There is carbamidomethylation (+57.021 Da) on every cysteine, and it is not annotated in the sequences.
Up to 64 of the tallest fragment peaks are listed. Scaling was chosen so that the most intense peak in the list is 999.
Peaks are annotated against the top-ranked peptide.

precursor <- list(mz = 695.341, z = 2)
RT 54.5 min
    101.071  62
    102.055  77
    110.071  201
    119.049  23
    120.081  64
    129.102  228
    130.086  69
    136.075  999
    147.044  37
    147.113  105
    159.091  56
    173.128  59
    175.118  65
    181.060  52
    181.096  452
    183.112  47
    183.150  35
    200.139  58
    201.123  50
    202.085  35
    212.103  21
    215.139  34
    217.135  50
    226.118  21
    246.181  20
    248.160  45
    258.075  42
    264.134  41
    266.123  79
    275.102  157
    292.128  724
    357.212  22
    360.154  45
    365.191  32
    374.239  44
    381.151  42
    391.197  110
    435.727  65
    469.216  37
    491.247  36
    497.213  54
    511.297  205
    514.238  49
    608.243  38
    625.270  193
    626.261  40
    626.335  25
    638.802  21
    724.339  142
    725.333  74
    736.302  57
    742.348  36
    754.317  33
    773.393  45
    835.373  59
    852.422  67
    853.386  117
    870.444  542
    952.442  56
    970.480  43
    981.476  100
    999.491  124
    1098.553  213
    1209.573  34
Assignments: 147.113 -> y1 +K | 246.181 -> y2 +V | 374.239 -> y3 +Q | 511.297 -> y4 +H | 773.393 -> y6 +FD | 870.444 -> y7 +P | 435.727 -> y7²⁺ | 999.491 -> y8 +E | 1098.553 -> y9 +V | 292.128 -> b2 +YQ | 391.197 -> b3 +V | 129.102 -> y1-H2O | 130.086 -> y1-NH3 | 357.212 -> y3-NH3 | 981.476 -> y8-H2O | 275.102 -> b2-NH3 | 264.134 -> a2 | 266.123 -> int(HQ) | 360.154 -> int(PFD) | 365.191 -> int(HQV) | 381.151 -> int(DHQ) | 497.213 -> int(PFDH) | 625.270 -> int(PFDHQ) | 724.339 -> int(PFDHQV) | 101.071 -> imm. Q | 102.055 -> imm. E | 110.071 -> imm. H | 120.081 -> imm. F | 136.075 -> imm. Y
Suggested sequence: YQVEPFDHQVK (confidence 0.99)
Monoisotopic mass: 1388.6725 Da
Share of listed intensity explained: 71%
Bond coverage: 8 of 10
Protein's organism: Mytilus edulis
Neutral mass: 1388.667 Da
Residues whose order the peaks leave open: Y1-Q2, F6-D7

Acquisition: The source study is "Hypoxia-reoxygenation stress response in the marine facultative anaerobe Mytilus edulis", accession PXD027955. The sample originates from Mytilus edulis. Sample details: material: digestive gland mitochondria; extract: phosphoprotein enrichment; treatment: hypoxia-reoxygenation (10 min anoxia, 15 min reoxygenation). Enzyme: trypsin. The instrument in this experiment was Q Exactive.